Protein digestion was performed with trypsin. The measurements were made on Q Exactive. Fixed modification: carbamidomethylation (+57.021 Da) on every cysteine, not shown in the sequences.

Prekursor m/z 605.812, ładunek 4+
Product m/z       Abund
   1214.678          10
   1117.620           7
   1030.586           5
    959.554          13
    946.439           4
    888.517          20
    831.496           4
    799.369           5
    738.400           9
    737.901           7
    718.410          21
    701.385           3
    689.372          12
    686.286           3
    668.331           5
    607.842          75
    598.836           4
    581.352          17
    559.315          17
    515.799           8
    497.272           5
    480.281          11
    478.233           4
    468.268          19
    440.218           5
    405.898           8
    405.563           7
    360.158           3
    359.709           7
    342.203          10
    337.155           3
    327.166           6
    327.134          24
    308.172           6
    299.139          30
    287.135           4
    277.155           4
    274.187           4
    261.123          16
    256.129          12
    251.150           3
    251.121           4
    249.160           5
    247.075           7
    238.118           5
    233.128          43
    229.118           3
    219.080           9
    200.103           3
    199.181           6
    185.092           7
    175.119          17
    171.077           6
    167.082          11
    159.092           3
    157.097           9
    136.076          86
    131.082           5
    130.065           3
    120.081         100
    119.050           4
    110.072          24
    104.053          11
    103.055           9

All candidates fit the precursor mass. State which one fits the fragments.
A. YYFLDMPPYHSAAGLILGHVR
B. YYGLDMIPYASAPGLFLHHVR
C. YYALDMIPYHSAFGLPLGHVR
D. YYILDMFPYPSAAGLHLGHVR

D fits best.

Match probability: 99%
Fragment ions: immonium M at 104.053 | immonium H at 110.072 | immonium F at 120.081 | immonium Y at 136.076 | internal PS-CO at 157.097 | internal PS-H2O at 167.082 | y1 at 175.119 | internal PS at 185.092 | internal AAG at 200.103 | internal DM-CO at 219.080 | internal LD at 229.118 | internal PY-CO at 233.128 | internal PSA-H2O at 238.118 | internal DM at 247.075 | internal YI-CO at 249.160 | internal LH at 251.150 | internal PSA at 256.129 | internal PY at 261.123 | y2 at 274.187 | internal YI at 277.155 | internal SAAG at 287.135 | a2 at 299.139 | internal GLH at 308.172 | b2 at 327.134 | internal PSAA at 327.166 | internal ILD at 342.203 | y6^2+ at 359.709 | internal LDM at 360.158 | y12^3+ at 405.563 | y12^3+ M+1 at 405.898 | b3 at 440.218 | y4 at 468.268 | y9^2+ at 480.281 | internal PSAAGL at 497.272 | y10^2+ at 515.799 | y11^2+ at 559.315 | y5 at 581.352 | y12-H2O^2+ at 598.836 | y12^2+ at 607.842 | b5 at 668.331 | y13^2+ at 689.372 | y6-NH3 at 701.385 | y6 at 718.410 | y14^2+ at 737.901 | y14^2+ M+1 at 738.400 | b6 at 799.369 | y7 at 831.496 | y8 at 888.517 | b7 at 946.439 | y9 at 959.554 | y10 at 1030.586 | y11 at 1117.620 | y12 at 1214.678